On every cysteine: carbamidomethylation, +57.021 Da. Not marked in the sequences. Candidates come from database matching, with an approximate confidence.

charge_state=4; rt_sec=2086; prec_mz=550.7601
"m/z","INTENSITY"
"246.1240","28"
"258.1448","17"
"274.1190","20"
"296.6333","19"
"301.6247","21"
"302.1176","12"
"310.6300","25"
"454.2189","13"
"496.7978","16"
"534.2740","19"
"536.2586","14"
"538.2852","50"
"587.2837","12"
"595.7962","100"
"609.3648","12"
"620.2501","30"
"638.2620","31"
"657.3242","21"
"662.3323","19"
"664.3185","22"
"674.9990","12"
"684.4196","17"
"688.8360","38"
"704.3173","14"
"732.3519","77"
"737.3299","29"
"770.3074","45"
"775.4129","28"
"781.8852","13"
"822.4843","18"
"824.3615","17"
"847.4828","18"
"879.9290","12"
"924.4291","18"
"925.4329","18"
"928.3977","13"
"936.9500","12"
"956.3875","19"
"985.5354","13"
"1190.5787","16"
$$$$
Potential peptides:
#1 KCM(ox)TTVSWDGDKLQCVQK, high, 90%
Formula: C91H150N26O31S3 | Calculated mass: 2199.0122 Da | Bond coverage: 8 of 17 | Protein's organism: Homo sapiens | Precursor neutral mass: 2199.011 Da
Peak annotations: internal SW-CO = 246.12, y2-NH3 = 258.14, internal SW = 274.12, b5-H2O²⁺ = 310.63, y4 = 534.27, y9²⁺ = 538.29, y10-NH3²⁺ = 587.28, y10²⁺ = 595.80, b5-H2O = 620.25, b5 = 638.26, y5 = 662.33, y11²⁺ = 688.84, b12-H2O²⁺ = 704.32, y12²⁺ = 732.35, b6 = 737.33, y6 = 775.41, y13²⁺ = 781.89, b7 = 824.36, y10 = 1190.58

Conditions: Organism of origin: Homo sapiens. Conditioned medium collected after 18 h ± LPS, concentrated, ultracentrifuged into EV pellet and soluble fraction; SDS-PAGE, lanes cut in 3 slices, in-gel trypsin digestion; nanoLC C18 60 min gradient, Q Exactive top-10 HCD DDA. Recorded for this sample: health: colorectal cancer. Proteolytic enzyme: trypsin. Instrument: Q Exactive, HCD.